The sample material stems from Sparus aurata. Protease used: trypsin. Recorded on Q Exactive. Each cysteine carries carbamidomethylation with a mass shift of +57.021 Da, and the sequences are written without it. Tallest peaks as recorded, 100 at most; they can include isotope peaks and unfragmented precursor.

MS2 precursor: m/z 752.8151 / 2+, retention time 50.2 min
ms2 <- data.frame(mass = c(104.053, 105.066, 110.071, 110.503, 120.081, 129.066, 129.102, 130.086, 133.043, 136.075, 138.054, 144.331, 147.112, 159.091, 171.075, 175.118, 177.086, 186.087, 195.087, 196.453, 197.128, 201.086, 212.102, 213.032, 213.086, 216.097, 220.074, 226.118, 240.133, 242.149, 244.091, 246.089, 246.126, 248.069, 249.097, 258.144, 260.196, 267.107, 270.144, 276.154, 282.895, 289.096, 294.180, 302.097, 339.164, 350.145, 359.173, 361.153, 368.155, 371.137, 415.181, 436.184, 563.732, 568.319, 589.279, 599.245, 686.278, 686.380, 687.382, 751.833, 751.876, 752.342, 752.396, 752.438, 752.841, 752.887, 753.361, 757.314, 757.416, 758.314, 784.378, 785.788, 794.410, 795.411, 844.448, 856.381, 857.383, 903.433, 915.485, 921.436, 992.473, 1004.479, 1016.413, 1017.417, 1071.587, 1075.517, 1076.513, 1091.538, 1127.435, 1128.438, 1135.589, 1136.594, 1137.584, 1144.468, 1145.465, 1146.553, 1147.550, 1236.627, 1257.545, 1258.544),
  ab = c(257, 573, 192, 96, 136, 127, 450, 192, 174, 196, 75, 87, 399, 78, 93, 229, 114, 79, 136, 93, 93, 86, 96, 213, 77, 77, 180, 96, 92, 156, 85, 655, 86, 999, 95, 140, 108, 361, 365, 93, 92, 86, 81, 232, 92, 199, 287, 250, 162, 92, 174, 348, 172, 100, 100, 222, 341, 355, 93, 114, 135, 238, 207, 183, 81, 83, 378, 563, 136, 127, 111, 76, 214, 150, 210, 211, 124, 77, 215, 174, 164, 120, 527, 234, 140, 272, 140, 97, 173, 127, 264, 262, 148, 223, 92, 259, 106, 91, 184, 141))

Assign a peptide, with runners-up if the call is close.
SCLQCVASYCEK
Conf.: 0.99

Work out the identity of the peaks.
[(248.07, "b2"), (757.31, "y6"), (1016.41, "y8"), (129.10, "y1-H2O"), (147.11, "y1"), (436.18, "y3"), (686.28, "y5"), (361.15, "b3"), (1017.42, "y8 isotope"), (1144.47, "y9"), (599.25, "y4"), (856.38, "y7"), (136.08, "immonium Y"), (130.09, "y1-NH3"), (1257.55, "y10"), (220.07, "a2"), (133.04, "immonium C(cam)"), (1127.44, "y9-NH3"), (563.73, "y9-H2O²⁺"), (1258.54, "y10 isotope"), (258.14, "y2-H2O"), (758.31, "y6 isotope"), (1128.44, "y9-NH3 isotope"), (857.38, "y7 isotope"), (276.15, "y2"), (1145.47, "y9 isotope")]

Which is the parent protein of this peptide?
Tripartite motif-containing protein 16-like (LOC115567801, A0A671VHI4), residues 115 to 126 (other genes whose proteins hold it: 22).